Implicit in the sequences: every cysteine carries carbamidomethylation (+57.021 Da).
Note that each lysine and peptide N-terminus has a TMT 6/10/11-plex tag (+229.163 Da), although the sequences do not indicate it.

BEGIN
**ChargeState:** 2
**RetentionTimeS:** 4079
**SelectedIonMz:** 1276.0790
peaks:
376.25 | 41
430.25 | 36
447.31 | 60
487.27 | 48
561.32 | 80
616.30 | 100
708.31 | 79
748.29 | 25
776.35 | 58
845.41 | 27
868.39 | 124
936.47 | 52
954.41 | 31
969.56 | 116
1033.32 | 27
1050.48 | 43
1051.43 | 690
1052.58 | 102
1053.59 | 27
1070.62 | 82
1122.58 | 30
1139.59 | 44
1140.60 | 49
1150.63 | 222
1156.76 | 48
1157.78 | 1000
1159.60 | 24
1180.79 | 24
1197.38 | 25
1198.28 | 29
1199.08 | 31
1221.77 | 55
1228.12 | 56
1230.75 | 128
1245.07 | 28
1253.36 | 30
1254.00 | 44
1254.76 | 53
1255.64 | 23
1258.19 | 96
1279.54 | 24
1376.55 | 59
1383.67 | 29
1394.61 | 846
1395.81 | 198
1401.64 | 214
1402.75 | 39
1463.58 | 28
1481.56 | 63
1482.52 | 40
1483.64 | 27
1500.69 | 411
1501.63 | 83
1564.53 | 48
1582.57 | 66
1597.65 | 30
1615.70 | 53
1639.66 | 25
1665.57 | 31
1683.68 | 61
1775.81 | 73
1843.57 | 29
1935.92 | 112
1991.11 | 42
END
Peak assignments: [(376.25, "y1"), (447.31, "y2"), (487.27, "b3"), (561.32, "y3"), (616.30, "b4"), (708.31, "y4"), (748.29, "a5"), (776.35, "b5"), (868.39, "y5"), (936.47, "b6"), (969.56, "y6"), (1033.32, "b7-H2O"), (1051.43, "b7"), (1070.62, "y7"), (1122.58, "a8"), (1139.59, "y8-H2O"), (1140.60, "y8-NH3"), (1150.63, "b8"), (1157.78, "y8"), (1279.54, "b9"), (1376.55, "b10-H2O"), (1383.67, "y10-H2O"), (1394.61, "b10"), (1401.64, "y10"), (1402.75, "y10 iso1"), (1463.58, "b11-H2O"), (1481.56, "b11"), (1482.52, "b11 iso1"), (1500.69, "y11"), (1501.63, "y11 iso1"), (1564.53, "b12-H2O"), (1582.57, "b12"), (1597.65, "y12-H2O"), (1615.70, "y12"), (1683.68, "b13"), (1775.81, "y13"), (1843.57, "b14"), (1935.92, "y14")]
Proposed sequence: SLGECCDVEDSTTCFNAK
Posterior probability: 99%
Theoretical neutral mass: 2550.1442 Da
Precursor error: -0.3 ppm
Matched intensity: 80%
Protein match: Vitamin D-binding protein (GC, P02774)
Location: 371-388
Neutral mass: 2550.143 Da
Residues whose order the peaks leave open: S1-G3

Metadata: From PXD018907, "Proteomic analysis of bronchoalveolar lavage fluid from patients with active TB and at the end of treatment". The sample analysed here came from Homo sapiens. The sample: material: bronchoalveolar lavage fluid supernatant; mixed groups: active TB pretreatment and end of treatment in one TMT set; extract: albumin and IgG depleted, C18 StageTip fractionated peptides; fraction: fraction 5. Proteolytic enzyme: trypsin. Acquisition: CID on Orbitrap Fusion Lumos. Fragment masses are of low resolution, good to about 0.5 m/z.